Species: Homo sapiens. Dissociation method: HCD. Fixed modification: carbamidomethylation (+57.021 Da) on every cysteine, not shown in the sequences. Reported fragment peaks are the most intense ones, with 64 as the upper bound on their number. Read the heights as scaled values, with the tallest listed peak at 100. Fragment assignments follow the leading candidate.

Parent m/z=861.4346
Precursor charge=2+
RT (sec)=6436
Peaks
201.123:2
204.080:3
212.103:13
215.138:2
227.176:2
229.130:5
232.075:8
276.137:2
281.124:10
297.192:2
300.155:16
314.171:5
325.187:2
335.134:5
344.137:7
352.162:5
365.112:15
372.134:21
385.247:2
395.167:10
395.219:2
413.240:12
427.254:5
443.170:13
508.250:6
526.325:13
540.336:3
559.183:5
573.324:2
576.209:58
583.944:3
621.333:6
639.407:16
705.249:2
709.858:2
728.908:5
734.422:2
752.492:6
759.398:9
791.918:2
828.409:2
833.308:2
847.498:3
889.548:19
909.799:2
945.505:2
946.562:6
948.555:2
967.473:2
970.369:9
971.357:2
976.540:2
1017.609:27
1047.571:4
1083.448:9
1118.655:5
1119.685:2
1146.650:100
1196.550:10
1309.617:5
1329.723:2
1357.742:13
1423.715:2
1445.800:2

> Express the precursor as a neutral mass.
It is 1720.855 Da, since (m/z − 1.00728) × 2 gives that value.

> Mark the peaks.
ion	m/z
internal-CA-CO	204.080
internal-PN	212.103
internal-LL	227.176
internal-CA	232.075
b3	300.155
internal-AEL	314.171
y3	365.112
internal-PNC	372.134
a4	385.247
internal-HGAE	395.167
b4	413.240
internal-AELL	427.254
internal-PNCA	443.170
b5	526.325
y5-NH3	559.183
y5	576.209
b6	639.407
y6	705.249
b7	752.492
b14²⁺	759.398
y8	833.308
b8	889.548
b9	946.562
y9	970.369
b10	1017.609
y10	1083.448
a11	1118.655
b11	1146.650
y12	1309.617
b13	1357.742

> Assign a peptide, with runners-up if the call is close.
VAELLLLHGAEPNCAD - 99%

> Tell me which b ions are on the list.
b3, b4, b5, b6, b7, b8, b9, b10, b11, b13 and b14.

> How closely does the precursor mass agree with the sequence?
Error in ppm: +5.4 (calculated m/z 861.4300).

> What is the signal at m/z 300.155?
For m/z 300.155, the assignment is b3: the first 3 residues (VAE), charge 1+.